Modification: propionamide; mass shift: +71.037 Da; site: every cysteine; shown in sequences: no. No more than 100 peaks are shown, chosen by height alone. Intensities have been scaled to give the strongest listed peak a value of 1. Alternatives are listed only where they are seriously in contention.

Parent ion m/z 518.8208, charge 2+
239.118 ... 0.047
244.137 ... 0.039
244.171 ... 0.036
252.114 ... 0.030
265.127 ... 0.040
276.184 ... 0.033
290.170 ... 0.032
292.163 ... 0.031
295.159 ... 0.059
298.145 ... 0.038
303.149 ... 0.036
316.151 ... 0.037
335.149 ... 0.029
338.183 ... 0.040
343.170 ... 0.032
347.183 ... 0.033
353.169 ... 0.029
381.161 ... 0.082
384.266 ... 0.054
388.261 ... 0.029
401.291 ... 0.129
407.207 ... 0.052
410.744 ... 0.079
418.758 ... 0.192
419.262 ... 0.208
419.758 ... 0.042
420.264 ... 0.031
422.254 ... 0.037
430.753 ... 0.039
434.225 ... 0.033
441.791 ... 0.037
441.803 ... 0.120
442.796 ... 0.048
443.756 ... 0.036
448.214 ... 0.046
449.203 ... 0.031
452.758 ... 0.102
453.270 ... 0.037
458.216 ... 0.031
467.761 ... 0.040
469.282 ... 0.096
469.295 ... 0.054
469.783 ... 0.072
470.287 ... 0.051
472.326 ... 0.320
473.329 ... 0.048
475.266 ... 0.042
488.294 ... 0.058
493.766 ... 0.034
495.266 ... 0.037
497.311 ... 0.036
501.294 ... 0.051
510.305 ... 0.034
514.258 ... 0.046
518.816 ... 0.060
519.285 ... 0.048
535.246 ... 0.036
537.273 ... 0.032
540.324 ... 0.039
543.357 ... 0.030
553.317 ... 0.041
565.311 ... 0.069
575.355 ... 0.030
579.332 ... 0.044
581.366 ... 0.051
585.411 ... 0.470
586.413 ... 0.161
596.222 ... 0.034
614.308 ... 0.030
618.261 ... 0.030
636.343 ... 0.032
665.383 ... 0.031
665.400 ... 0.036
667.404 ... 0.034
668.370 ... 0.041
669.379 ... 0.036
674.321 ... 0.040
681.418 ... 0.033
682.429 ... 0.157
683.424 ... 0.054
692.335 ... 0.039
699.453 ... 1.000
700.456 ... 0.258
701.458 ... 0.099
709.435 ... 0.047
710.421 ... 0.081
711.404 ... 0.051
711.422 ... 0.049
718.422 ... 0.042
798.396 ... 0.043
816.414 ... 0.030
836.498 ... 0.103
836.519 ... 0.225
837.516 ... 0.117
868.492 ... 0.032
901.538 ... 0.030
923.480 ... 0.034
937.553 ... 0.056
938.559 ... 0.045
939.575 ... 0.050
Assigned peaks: no assignments
Putative peptide: none found

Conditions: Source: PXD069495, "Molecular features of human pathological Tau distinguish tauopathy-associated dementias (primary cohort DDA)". The sample under study is from Homo sapiens. Proteolysis: trypsin. Note that the instrument was timsTOF Pro.